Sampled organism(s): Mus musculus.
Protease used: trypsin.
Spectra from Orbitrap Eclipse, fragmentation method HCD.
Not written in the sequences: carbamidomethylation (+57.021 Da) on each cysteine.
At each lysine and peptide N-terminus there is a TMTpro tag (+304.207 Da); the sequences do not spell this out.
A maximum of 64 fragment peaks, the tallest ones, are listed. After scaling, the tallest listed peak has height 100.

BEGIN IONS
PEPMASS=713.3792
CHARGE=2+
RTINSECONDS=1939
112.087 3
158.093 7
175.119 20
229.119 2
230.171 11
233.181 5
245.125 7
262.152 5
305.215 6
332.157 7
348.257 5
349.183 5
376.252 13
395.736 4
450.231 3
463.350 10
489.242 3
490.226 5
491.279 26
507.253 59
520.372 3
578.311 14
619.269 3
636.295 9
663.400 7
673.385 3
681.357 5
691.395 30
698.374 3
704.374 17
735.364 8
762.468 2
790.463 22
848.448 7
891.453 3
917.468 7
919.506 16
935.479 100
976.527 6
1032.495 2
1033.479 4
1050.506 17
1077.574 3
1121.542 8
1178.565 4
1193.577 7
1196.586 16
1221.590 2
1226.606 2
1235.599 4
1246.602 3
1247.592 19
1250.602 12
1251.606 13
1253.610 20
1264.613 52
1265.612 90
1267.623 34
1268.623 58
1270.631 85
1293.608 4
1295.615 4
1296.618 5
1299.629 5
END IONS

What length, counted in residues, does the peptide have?
Peptide length = 11 residues.

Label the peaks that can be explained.
m/z 175.119: y1 +R
m/z 262.152: y2 +S
m/z 349.183: y3 +S
m/z 450.231: y4 +T
m/z 507.253: y5 +G
m/z 636.295: y6 +E
m/z 735.364: y7 +V
m/z 848.448: y8 +L
m/z 935.479: y9 +S
m/z 1050.506: y10 +D
m/z 376.252: b1 +A
m/z 491.279: b2 +D
m/z 578.311: b3 +S
m/z 691.395: b4 +L
m/z 790.463: b5 +V
m/z 919.506: b6 +E
m/z 976.527: b7 +G
m/z 1077.574: b8 +T
m/z 158.093: y1-NH3
m/z 245.125: y2-NH3
m/z 332.157: y3-NH3
m/z 489.242: y5-H2O
m/z 490.226: y5-NH3
m/z 619.269: y6-NH3
m/z 917.468: y9-H2O
m/z 1032.495: y10-H2O
m/z 1033.479: y10-NH3
m/z 673.385: b4-H2O
m/z 348.257: a1
m/z 663.400: a4
m/z 762.468: a5
m/z 704.374: prec-H2O++
m/z 229.119: int. VE
m/z 112.087: imm. R-NH3
m/z 305.215: tag ion

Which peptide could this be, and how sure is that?
1. ADSLVEGTSSR (prob. 99%)

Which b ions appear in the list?
b1, b2, b3, b4, b5, b6, b7 and b8.

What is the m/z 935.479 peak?
The m/z 935.479 peak is y9, meaning the last 9 residues (SLVEGTSSR), charge 1+.

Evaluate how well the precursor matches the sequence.
Error +0.5 ppm vs. calculated m/z 713.3789.

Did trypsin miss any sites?
Count: 0.